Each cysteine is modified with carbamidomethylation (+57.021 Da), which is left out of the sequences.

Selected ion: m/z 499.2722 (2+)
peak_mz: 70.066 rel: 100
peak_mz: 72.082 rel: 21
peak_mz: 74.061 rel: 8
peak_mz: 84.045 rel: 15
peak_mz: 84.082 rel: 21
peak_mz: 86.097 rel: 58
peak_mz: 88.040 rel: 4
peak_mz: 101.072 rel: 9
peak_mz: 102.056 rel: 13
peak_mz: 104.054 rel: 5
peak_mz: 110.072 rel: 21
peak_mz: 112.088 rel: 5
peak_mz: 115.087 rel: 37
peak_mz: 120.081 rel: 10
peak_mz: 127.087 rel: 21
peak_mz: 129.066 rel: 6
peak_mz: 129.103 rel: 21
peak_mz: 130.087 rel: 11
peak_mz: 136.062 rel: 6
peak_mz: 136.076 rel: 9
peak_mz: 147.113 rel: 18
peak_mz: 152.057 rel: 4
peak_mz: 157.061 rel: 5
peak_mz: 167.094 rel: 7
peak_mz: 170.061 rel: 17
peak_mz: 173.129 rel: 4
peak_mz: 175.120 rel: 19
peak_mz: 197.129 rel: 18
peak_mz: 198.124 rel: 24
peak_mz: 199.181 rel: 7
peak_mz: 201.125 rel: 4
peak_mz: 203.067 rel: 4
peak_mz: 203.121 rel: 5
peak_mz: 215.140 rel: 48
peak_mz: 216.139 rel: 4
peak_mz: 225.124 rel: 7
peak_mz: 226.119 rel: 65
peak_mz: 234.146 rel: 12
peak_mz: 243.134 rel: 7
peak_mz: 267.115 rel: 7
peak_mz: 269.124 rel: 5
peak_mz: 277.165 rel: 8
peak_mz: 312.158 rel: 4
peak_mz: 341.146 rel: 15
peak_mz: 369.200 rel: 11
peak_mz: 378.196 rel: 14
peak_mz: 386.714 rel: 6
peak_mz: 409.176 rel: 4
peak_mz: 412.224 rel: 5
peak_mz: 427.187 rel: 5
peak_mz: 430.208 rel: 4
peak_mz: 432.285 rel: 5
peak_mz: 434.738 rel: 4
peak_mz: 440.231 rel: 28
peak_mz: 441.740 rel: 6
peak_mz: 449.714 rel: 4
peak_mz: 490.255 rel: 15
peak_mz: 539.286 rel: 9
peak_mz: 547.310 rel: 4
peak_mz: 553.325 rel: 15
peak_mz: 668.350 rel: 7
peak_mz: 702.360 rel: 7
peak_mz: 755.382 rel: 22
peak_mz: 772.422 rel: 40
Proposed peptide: PQPQDVVSK
How sure: 90%
Modifications: none; Calculated monoisotopic mass: 996.5240 Da; Mass error: +5.8 ppm; Explained intensity: 44%; Backbone bonds with an ion: 5 of 8; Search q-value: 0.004; Precursor neutral mass: 996.530 Da; Residues whose order the peaks leave open: P1-Q2, P3-Q4
Fragment ions:
peak_mz: 70.066 rel: 100 ann: imm(P)
peak_mz: 72.082 rel: 21 ann: imm(V)
peak_mz: 74.061 rel: 8 ann: ?
peak_mz: 84.045 rel: 15 ann: imm(Q-NH3)
peak_mz: 84.082 rel: 21 ann: imm(K-NH3)
peak_mz: 86.097 rel: 58 ann: ?
peak_mz: 88.040 rel: 4 ann: imm(D)
peak_mz: 101.072 rel: 9 ann: imm(Q)
peak_mz: 102.056 rel: 13 ann: ?
peak_mz: 104.054 rel: 5 ann: ?
peak_mz: 110.072 rel: 21 ann: ?
peak_mz: 112.088 rel: 5 ann: ?
peak_mz: 115.087 rel: 37 ann: ?
peak_mz: 120.081 rel: 10 ann: ?
peak_mz: 127.087 rel: 21 ann: ?
peak_mz: 129.066 rel: 6 ann: ?
peak_mz: 129.103 rel: 21 ann: y1-H2O
peak_mz: 130.087 rel: 11 ann: y1-NH3
peak_mz: 136.062 rel: 6 ann: ?
peak_mz: 136.076 rel: 9 ann: ?
peak_mz: 147.113 rel: 18 ann: y1
peak_mz: 152.057 rel: 4 ann: ?
peak_mz: 157.061 rel: 5 ann: ?
peak_mz: 167.094 rel: 7 ann: ?
peak_mz: 170.061 rel: 17 ann: ?
peak_mz: 173.129 rel: 4 ann: ?
peak_mz: 175.120 rel: 19 ann: ?
peak_mz: 197.129 rel: 18 ann: ?
peak_mz: 198.124 rel: 24 ann: a2
peak_mz: 199.181 rel: 7 ann: ?
peak_mz: 201.125 rel: 4 ann: ?
peak_mz: 203.067 rel: 4 ann: ?
peak_mz: 203.121 rel: 5 ann: ?
peak_mz: 215.140 rel: 48 ann: ?
peak_mz: 216.139 rel: 4 ann: ?
peak_mz: 225.124 rel: 7 ann: ?
peak_mz: 226.119 rel: 65 ann: b2
peak_mz: 234.146 rel: 12 ann: y2
peak_mz: 243.134 rel: 7 ann: ?
peak_mz: 267.115 rel: 7 ann: ?
peak_mz: 269.124 rel: 5 ann: ?
peak_mz: 277.165 rel: 8 ann: ?
peak_mz: 312.158 rel: 4 ann: ?
peak_mz: 341.146 rel: 15 ann: int. PQD
peak_mz: 369.200 rel: 11 ann: ?
peak_mz: 378.196 rel: 14 ann: ?
peak_mz: 386.714 rel: 6 ann: y7^2
peak_mz: 409.176 rel: 4 ann: ?
peak_mz: 412.224 rel: 5 ann: ?
peak_mz: 427.187 rel: 5 ann: ?
peak_mz: 430.208 rel: 4 ann: ?
peak_mz: 432.285 rel: 5 ann: y4
peak_mz: 434.738 rel: 4 ann: ?
peak_mz: 440.231 rel: 28 ann: ?
peak_mz: 441.740 rel: 6 ann: y8-H2O^2
peak_mz: 449.714 rel: 4 ann: ?
peak_mz: 490.255 rel: 15 ann: ?
peak_mz: 539.286 rel: 9 ann: int. PQDVV
peak_mz: 547.310 rel: 4 ann: y5
peak_mz: 553.325 rel: 15 ann: ?
peak_mz: 668.350 rel: 7 ann: ?
peak_mz: 702.360 rel: 7 ann: ?
peak_mz: 755.382 rel: 22 ann: ?
peak_mz: 772.422 rel: 40 ann: y7

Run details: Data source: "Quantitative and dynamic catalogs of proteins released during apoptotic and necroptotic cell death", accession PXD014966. Sample from Homo sapiens. Experimental condition: time: 1 h; method: label-free. Proteins were proteolysed with trypsin. Fragmented using HCD.